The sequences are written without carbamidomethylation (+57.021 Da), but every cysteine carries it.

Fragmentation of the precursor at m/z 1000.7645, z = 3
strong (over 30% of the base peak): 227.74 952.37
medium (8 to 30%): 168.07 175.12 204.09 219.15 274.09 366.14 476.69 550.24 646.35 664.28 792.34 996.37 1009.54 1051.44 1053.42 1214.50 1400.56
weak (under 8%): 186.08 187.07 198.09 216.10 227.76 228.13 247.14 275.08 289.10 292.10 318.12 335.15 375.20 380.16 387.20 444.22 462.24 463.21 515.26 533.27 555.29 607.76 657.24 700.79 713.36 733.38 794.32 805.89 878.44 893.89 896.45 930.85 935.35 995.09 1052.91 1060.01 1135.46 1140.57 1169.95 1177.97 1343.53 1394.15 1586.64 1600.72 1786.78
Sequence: FVQSALSYIMCNGEGEYVCQNSQCR - 99%
Matched intensity: 59%
Cleavages seen: 21 of 24
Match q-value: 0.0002
Observed mass: 2999.272 Da
Residues whose order the peaks leave open: F1-V2, C11-N12, G13-E14
Fragment annotation: 175.12 (y1) | 335.15 (y2) | 463.21 (y3) | 550.24 (y4) | 664.28 (y5) | 792.34 (y6) | 952.37 (y7) | 476.69 (y7²⁺) | 1051.44 (y8) | 1214.50 (y9) | 607.76 (y9²⁺) | 1343.53 (y10) | 1400.56 (y11) | 700.79 (y11²⁺) | 1586.64 (y13) | 930.85 (y15²⁺) | 996.37 (y16²⁺) | 1052.91 (y17²⁺) | 1177.97 (y19²⁺) | 247.14 (b2) | 375.20 (b3) | 462.24 (b4) | 533.27 (b5) | 646.35 (b6) | 733.38 (b7) | 896.45 (b8) | 1009.54 (b9) | 1140.57 (b10) | 1600.72 (b14) | 1786.78 (b16) | 318.12 (y2-NH3) | 935.35 (y7-NH3) | 444.22 (b4-H2O) | 515.26 (b5-H2O) | 878.44 (b8-H2O) | 219.15 (a2) | 995.09 (prec-NH3³⁺) | 187.07 (int GE) | 198.09 (int QS-H2O) | 216.10 (int QS) | 228.13 (int VQ) | 275.08 (int CN) | 289.10 (int CQ)

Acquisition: The sample was digested using trypsin. Method used for fragmentation: HCD.